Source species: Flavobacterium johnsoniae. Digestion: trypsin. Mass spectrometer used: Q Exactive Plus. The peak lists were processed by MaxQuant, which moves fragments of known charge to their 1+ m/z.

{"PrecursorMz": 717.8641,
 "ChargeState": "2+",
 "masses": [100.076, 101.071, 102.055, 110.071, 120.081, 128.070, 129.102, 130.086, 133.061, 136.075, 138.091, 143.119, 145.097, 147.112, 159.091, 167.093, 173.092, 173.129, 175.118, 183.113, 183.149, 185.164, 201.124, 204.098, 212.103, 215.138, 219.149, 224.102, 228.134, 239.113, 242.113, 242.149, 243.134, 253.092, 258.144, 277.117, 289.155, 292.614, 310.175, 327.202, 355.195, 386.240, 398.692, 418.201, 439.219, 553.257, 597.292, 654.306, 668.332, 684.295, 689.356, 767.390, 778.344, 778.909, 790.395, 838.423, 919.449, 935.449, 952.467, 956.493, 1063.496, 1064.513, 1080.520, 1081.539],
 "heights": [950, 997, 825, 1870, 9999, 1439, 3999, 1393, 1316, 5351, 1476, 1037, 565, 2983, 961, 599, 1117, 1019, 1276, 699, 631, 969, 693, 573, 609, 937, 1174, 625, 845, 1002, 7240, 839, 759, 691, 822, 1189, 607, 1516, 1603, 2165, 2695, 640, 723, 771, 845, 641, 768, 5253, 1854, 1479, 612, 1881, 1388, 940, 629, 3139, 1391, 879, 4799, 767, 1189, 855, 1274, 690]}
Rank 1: [Formyl]-VNLQNAITNYEK (prob. 90%)
Calculated monoisotopic mass: 1433.7151 Da
Mass error: -1.0 ppm
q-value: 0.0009
Neutral mass: 1433.714 Da
Marked peaks:
b2	242.11
immonium Y	136.08
y5	654.31
y8	952.47
y1-18	129.10
y7	838.42
y1	147.11
b3	355.20
a3	327.20
y6	767.39
b6	668.33
b1	128.07
y1-17	130.09
y9	1080.52
y9-17	1063.50
immonium Q	101.07
a1	100.08
internal-IT	215.14
y8-17	935.45
internal-NL	228.13
y3	439.22
internal-LQ	242.15
immonium E	102.06
y2-18	258.14
b5	597.29
y4	553.26
b2-18	224.10